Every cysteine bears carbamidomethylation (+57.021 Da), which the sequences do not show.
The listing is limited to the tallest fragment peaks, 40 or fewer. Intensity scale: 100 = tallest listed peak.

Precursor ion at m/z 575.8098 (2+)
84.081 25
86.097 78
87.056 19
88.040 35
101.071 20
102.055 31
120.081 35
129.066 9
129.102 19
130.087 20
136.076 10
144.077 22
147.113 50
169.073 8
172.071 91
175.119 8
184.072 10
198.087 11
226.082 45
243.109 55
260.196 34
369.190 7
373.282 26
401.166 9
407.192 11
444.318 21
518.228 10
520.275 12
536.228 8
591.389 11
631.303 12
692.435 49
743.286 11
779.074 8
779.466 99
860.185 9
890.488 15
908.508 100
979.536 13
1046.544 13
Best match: NGAESTFALIK [0.99]
Share of listed intensity explained: 82%
Residues the ladder does not order: N1-G2
Fragment assignments:
ion	m/z
y8	908.51
y7	779.47
b2	172.07
immonium L/I	86.10
b3	243.11
y1	147.11
y6	692.44
b3-NH3	226.08
immonium F	120.08
y2	260.20
immonium E	102.06
y3	373.28
immonium K-NH3	84.08
a2	144.08
y4	444.32
y1-NH3	130.09
int GA-CO	101.07
a1	87.06
y1-H2O	129.10
y9	979.54
y5	591.39
int STFA	407.19
int GA	129.07

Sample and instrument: The sample derives from Paramecium tetraurelia. Proteolytic enzyme: trypsin. The instrument in this experiment was timsTOF Pro 2.